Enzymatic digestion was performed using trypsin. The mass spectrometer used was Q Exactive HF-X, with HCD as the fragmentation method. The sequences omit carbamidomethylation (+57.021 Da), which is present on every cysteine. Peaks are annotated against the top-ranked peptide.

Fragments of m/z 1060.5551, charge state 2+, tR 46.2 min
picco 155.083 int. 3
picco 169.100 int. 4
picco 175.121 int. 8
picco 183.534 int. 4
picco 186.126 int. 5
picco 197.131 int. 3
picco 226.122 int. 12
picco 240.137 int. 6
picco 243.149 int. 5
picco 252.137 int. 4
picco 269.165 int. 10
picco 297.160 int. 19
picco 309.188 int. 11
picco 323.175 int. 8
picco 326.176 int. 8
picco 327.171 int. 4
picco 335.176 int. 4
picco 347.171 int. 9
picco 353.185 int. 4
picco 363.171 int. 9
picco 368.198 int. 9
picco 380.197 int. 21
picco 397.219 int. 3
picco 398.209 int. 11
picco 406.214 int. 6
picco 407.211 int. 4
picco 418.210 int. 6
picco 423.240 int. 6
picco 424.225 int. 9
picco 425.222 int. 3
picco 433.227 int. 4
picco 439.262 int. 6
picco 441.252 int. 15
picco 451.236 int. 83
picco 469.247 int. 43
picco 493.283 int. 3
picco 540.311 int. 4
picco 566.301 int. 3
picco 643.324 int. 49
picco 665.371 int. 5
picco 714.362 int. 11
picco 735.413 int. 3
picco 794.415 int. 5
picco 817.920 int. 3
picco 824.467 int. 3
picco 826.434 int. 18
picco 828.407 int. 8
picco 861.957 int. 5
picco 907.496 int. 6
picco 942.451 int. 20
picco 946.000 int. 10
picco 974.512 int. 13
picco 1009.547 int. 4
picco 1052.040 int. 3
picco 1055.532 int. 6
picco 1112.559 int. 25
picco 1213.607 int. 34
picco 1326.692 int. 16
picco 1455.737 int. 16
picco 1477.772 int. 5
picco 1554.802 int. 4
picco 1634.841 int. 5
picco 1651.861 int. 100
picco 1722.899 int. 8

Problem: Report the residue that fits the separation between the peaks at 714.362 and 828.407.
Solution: The spacing of 114.045 matches asparagine (N), whose residue mass is 114.043.

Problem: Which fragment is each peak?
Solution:
- 175.121: y1
- 347.171: y3
- 418.210: y4
- 643.324: y6
- 714.362: y7
- 828.407: y8
- 942.451: y9
- 1055.532: y10
- 1112.559: y11
- 1213.607: y12
- 1326.692: y13
- 1455.737: y14
- 1554.802: y15
- 1651.861: y16
- 826.434: y16^2
- 1722.899: y17
- 861.957: y17^2
- 946.000: y19^2
- 974.512: y20^2
- 327.171: b4
- 398.209: b5
- 469.247: b6
- 566.301: b7
- 665.371: b8
- 794.415: b9
- 907.496: b10
- 1477.772: b16
- 1634.841: y16-NH3
- 817.920: y16-NH3^2
- 155.083: b2-H2O
- 380.197: b5-H2O
- 451.236: b6-H2O
- 441.252: a6
- 1052.040: prec-NH3^2
- 169.100: int(PA)
- 197.131: int(PV)
- 226.122: int(PQ)
- 240.137: int(PAA)
- 297.160: int(APQ)
- 326.176: int(PVE)
- 368.198: int(APQA)
- 439.262: int(PVEI)
- 540.311: int(PVEIT)

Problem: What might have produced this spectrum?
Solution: TAGPAAPVEITGLNNAPQAGDR
Confidence: 0.99